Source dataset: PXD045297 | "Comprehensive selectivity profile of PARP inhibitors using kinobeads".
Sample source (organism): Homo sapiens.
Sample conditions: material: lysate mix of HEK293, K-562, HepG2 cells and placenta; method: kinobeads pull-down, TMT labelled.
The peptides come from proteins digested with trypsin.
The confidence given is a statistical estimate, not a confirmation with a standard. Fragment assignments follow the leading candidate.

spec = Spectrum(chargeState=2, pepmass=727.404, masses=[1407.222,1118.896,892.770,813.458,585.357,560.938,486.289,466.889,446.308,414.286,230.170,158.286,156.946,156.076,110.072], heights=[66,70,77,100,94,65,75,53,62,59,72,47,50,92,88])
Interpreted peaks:
156.076 y1
486.289 b3
585.357 b4
813.458 b6
110.072 imm. H
230.170 intact tag
Call: [TMT6plex]-NAAVIDPLQFH
Assignment confidence: 80%
Other possibilities: none in contention